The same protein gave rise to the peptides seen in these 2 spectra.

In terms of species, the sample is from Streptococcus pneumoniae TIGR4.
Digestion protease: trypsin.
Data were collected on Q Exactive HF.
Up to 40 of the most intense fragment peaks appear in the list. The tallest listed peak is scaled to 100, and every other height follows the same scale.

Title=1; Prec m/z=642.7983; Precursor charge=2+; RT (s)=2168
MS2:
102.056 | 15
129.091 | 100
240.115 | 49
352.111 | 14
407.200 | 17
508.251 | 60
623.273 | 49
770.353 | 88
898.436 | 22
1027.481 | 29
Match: EQEKFDTMTR
Match confidence: 0.99
Peak assignments: y6 at 770.353; y4 at 508.251; y5 at 623.273; y8 at 1027.481; y7 at 898.436; y3 at 407.200; a1 at 102.056

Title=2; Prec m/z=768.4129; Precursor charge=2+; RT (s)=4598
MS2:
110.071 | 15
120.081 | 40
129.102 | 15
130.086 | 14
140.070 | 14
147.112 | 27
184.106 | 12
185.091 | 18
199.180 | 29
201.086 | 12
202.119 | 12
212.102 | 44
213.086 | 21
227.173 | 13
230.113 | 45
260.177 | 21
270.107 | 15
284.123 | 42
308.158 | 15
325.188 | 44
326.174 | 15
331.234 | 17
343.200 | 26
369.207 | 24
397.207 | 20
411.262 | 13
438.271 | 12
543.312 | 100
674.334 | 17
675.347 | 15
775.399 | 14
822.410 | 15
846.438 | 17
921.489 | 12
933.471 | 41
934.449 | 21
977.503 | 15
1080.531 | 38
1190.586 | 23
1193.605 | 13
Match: QTLLFSATMPDAIK
Match confidence: 0.99
Peak assignments: y5 at 543.312; b2 at 230.113; b2-H2O at 212.102; b3-H2O at 325.188; int(PDA) at 284.123; y9 at 933.471; Imm-F at 120.081; y10 at 1080.531; int(LL-CO) at 199.180; y1 at 147.112; b3 at 343.200; b2-NH3 at 213.086; int(PDAI) at 397.207; y8 at 846.438; y3 at 331.234; b3-NH3 at 326.174; y1-H2O at 129.102; y7 at 775.399; y1-NH3 at 130.086; int(LL) at 227.173; y11 at 1193.605; b4-H2O at 438.271; a2 at 202.119

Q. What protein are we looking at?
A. DEAD-box ATP-dependent RNA helicase CshA (cshA, P0A4D7).

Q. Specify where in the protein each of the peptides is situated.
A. QTLLFSATMPDAIK (176-189), EQEKFDTMTR (223-232).

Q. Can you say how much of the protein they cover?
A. The peptides include 24 of the 524 residues of the protein (5%).